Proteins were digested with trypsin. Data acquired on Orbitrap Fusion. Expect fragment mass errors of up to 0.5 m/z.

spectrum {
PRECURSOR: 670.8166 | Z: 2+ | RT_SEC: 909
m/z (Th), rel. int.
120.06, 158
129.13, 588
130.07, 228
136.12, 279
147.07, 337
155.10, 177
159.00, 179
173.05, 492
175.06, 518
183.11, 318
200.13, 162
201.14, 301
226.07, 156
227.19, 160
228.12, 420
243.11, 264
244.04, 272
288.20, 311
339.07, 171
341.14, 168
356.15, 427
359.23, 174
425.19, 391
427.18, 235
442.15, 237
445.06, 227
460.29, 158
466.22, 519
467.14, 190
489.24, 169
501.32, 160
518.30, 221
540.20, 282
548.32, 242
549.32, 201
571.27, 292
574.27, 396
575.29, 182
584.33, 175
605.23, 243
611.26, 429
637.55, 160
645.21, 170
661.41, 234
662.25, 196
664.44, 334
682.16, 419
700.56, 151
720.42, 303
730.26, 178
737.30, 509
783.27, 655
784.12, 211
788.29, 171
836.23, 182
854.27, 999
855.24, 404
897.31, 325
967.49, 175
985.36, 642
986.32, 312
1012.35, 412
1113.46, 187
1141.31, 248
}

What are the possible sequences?
INQMATAADSYR (confidence 0.99)

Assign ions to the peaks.
854.27 -> y8 | 783.27 -> y7 | 985.36 -> y9 | 175.06 -> y1 | 611.26 -> y5 | 356.15 -> b3 | 228.12 -> b2 | 682.16 -> y6 | 855.24 -> y8 M+1 | 425.19 -> y3 | 986.32 -> y9 M+1 | 540.20 -> y4 or b5-H2O | 136.12 -> Y immonium | 784.12 -> y7 M+1 | 1113.46 -> y10 | 730.26 -> b7 | 339.07 -> b3-NH3 | 200.13 -> a2

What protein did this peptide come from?
Structural maintenance of chromosomes protein (SMC3, Q24098, Drosophila melanogaster), residues 175 to 186; it is shared, with other genes numbering 2.

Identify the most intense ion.
mz=854.27; ion=y8; description=the last 8 residues (ATAADSYR), charge 1+

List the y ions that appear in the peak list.
y1, y3, y5, y6, y7, y8, y9 and y10.

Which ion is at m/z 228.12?
The ion at m/z 228.12 is b2, corresponding to the first 2 residues (IN), charge 1+.